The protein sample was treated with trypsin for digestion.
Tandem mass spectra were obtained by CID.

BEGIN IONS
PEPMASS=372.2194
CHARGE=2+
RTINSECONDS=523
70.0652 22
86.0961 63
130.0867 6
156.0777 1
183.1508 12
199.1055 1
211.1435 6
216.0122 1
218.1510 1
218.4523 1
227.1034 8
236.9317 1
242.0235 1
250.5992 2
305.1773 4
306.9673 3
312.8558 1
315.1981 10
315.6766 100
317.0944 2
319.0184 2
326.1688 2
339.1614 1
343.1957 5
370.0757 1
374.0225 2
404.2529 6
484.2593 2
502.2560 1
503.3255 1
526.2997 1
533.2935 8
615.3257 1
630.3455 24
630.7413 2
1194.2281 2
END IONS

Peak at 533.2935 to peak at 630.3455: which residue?
They sit 97.0520 apart, and that matches proline (P) (residue mass 97.0528).

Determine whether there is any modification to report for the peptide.
No reportable modification.

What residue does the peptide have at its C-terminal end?
Lysine, K.

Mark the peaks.
218.1510 is y2 +AK, 305.1773 is y3 +S, 404.2529 is y4 +V, 533.2935 is y5 +E, 630.3455 is y6 +P, 315.6766 is y6(2+), 211.1435 is b2 +LP, 130.0867 is y1-NH3, 183.1508 is a2, 227.1034 is int PE, 326.1688 is int PEV, 70.0652 is imm. P, 86.0961 is imm. L/I

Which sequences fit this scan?
LPEVSAK
Probability correct: 0.99

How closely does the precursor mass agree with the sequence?
We calculate m/z 372.2185, so the error is +2.3 ppm.

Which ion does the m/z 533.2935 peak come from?
m/z 533.2935 is assigned as y5, that is, the last 5 residues (EVSAK), charge 1+.